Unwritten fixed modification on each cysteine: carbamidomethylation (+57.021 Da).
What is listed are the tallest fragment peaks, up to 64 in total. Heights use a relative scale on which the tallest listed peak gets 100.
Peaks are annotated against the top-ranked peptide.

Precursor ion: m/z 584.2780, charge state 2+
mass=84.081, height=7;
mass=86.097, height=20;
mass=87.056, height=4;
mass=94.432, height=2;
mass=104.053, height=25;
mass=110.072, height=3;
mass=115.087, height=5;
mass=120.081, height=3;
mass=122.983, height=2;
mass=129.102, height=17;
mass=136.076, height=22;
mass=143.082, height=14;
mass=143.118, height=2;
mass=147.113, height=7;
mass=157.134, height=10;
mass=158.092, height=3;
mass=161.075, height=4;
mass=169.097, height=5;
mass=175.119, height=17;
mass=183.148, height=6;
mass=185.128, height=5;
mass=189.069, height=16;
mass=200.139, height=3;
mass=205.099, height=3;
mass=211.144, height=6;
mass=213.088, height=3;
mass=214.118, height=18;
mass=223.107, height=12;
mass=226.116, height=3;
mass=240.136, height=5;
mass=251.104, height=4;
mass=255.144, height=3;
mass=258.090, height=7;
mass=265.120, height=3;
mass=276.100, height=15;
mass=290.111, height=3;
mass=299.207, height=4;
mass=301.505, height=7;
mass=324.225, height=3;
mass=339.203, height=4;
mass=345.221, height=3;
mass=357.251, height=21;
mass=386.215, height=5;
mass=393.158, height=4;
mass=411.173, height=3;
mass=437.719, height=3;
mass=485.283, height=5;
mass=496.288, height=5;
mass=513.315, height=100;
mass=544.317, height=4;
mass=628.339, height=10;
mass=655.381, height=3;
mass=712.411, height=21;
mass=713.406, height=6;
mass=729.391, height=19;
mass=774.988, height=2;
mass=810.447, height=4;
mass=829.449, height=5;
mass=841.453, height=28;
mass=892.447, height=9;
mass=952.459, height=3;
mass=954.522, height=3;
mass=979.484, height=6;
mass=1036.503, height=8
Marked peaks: 175.12 y1, 345.22 y3, 513.32 y5, 628.34 y6, 729.39 y7, 892.45 y8, 979.48 y9, 1036.50 y10, 189.07 b2, 276.10 b3, 158.09 y1-NH3, 496.29 y5-NH3, 437.72 y8-H2O++, 258.09 b3-H2O, 161.08 a2, 169.10 int(PA), 213.09 int(DP), 223.11 int(SY-CO), 226.12 int(PAG), 251.10 int(SY), 265.12 int(YT), 339.20 int(PAGI), 86.10 immonium L/I, 104.05 immonium M, 136.08 immonium Y
Match: MGSYTDPAGIR
Est. probability: 0.99
Chemical formula: C49H78N14O17S
Theoretical neutral mass: 1166.5390 Da
Mass error: +2.1 ppm
Bond coverage: 8 of 10
Observed mass: 1166.541 Da

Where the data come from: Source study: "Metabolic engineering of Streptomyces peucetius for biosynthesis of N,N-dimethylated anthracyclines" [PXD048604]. The biological source of the sample is Streptomyces peucetius subsp. caesius. The industrial Streptomyces peucetius strain G001 was engineered with aclarubicin and rhodomycin pathway genes and a dnrS deletion to produce N,N-dimethylated anthracyclines. Label-free quantitative proteomics of the engineered strain MAG304, grown in E1 medium and harvested after 2, 3 or 4 days, was used to check whether the P450 DoxA is abundant enough. Digest: trypsin. Instrument: Q Exactive HF (fragmentation by HCD).